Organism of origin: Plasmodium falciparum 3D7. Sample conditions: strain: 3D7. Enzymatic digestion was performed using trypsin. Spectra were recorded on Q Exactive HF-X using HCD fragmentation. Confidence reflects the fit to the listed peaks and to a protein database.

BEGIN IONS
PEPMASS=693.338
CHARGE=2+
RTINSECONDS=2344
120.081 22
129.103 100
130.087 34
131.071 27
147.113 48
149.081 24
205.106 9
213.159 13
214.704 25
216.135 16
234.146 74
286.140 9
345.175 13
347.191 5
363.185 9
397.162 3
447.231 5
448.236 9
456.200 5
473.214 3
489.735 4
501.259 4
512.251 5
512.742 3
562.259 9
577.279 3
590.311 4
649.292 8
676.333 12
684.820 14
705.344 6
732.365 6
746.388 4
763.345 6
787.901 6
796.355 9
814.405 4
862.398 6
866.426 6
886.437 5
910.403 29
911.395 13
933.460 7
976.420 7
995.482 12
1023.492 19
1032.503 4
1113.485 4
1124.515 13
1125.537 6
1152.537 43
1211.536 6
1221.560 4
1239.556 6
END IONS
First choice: FTRDEFNLESK
P(correct): 99%
Calculated mass: 1384.6623 Da | Matched intensity: 62% | Backbone bonds with an ion: 7 of 10 | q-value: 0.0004 | Species: Plasmodium falciparum | Neutral mass: 1384.661 Da
Peak identities:
  120.081 Imm-F
  129.103 y1-H2O
  130.087 y1-NH3
  147.113 y1
  216.135 y2-H2O
  234.146 y2
  345.175 y3-H2O
  363.185 y3
  512.251 b8++
  590.311 y5
  649.292 b5
  684.820 prec-NH3++
  796.355 b6
  866.426 y7
  910.403 b7
  1023.492 b8
  1152.537 b9
  1221.560 b10-H2O
  1239.556 b10